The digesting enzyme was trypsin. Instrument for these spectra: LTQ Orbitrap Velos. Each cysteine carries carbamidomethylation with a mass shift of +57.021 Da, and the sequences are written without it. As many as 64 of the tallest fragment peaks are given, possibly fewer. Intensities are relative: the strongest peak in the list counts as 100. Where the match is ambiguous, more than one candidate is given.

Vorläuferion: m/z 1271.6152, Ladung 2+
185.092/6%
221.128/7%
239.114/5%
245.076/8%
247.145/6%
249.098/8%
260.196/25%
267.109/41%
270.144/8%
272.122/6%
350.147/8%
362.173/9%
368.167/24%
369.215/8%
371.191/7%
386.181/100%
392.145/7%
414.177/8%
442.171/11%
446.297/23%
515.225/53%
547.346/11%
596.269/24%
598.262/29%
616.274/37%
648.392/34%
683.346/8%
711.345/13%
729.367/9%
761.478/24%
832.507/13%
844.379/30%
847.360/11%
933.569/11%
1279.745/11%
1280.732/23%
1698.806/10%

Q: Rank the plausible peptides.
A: {"TFHETLDCCGSSTLTALTTSVLK": "99%"}

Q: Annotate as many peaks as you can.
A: a2 221.128, int(HE-28) 239.114, int(HE-18) 249.098, y2 260.196, int(HE) 267.109, b3-18 368.167, b3 386.181, int(FHE) 414.177, y4 446.297, b4 515.225, y5 547.346, b5-18 598.262, b5 616.274, y6 648.392, b6-18 711.345, b6 729.367, y7 761.478, y8 832.507, b7 844.379, y9 933.569

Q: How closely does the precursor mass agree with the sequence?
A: With a calculated m/z of 1271.6118, the error comes to +2.7 ppm.